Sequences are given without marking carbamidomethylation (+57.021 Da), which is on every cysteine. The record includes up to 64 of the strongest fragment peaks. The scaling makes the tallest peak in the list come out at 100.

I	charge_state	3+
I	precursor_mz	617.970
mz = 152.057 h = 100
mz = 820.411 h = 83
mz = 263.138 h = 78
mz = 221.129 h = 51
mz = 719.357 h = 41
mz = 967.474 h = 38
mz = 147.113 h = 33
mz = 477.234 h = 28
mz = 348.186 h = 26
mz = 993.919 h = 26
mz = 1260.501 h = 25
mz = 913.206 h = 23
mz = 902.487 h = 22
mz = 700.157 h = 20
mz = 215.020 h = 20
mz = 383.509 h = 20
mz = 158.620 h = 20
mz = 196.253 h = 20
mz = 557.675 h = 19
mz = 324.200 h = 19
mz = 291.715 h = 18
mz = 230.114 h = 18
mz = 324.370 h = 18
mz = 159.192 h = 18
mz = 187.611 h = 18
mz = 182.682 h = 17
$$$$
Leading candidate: TQEAVENIFTEIESNK (prob. 0.90)
Elemental formula: C79H126N20O31
Backbone bonds with an ion: 7 of 15
Organism: Caenorhabditis elegans
Explained peaks: 147.113 = y1, 348.186 = y3, 477.234 = y4, 719.357 = y6, 820.411 = y7, 967.474 = y8, 230.114 = b2

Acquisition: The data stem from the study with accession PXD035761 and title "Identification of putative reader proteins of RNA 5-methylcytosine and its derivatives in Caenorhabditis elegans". organism=Caenorhabditis elegans. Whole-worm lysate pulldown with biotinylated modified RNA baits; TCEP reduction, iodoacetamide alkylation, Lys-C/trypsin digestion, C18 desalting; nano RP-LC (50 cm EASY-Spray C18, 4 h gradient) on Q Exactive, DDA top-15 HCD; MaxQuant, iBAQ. Recorded for this sample: material: whole worm lysate, RNA bait pulldown; time: gravid adult; medium: NGM plates with E. coli HB101. Peptides were produced with trypsin as the protease. Note that the instrument was Q Exactive. Where isotope peaks gave a fragment's charge, it was converted to its singly charged m/z.